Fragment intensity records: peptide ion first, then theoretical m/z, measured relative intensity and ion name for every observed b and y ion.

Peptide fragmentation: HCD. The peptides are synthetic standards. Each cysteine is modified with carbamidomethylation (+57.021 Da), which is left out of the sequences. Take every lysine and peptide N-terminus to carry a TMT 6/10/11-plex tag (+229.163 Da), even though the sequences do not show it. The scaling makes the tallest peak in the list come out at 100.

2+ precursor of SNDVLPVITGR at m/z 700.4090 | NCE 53
> (175.119,18) y1
> (232.140,6) y2
> (317.202,9) b1
> (333.188,5) y3
> (431.245,9) b2
> (446.272,3) y4
> (546.272,100) b3
> (642.393,4) y6
> (645.341,23) b4
> (758.425,9) b5
> (854.546,1) y8

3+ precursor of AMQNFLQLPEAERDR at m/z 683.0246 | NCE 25
> (175.119,68) y1
> (223.627,40) y3^2
> (290.146,3) y2
> (301.207,7) b1
> (323.667,32) y5^2
> (432.248,3) b2
> (436.715,40) y7^2
> (493.257,13) y8^2
> (557.286,8) y9^2
> (560.306,5) b3
> (613.828,5) y10^2
> (646.327,3) y5
> (674.349,25) b4
> (687.362,3) y11^2
> (744.384,3) y12^2
> (775.369,2) y6
> (808.413,5) y13^2
> (821.418,32) b5
> (872.422,40) y7
> (873.933,11) y14^2
> (879.464,5) b13^2
> (934.502,17) b6
> (936.977,100) b14^2
> (985.506,6) y8
> (1062.560,17) b7
> (1113.565,4) y9
> (1175.644,13) b8
> (1601.819,5) b12

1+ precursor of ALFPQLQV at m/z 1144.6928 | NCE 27
> (301.207,7) b1
> (359.229,3) y3
> (414.291,25) b2
> (561.360,100) b3
> (584.340,38) y5
> (658.413,3) b4
> (731.409,12) y6
> (786.471,20) b5
> (844.493,3) y7
> (899.555,32) b6
> (1027.614,24) b7

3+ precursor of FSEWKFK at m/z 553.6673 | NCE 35
> (376.276,56) y1
> (377.239,51) b1
> (440.805,21) y3^2
> (464.271,21) b2
> (523.344,62) y2
> (533.844,90) y4^2
> (568.829,38) b5^2
> (593.313,59) b3
> (598.366,23) y5^2
> (641.882,100) y6^2
> (779.393,15) b4
> (880.602,8) y3
> (1066.681,5) y4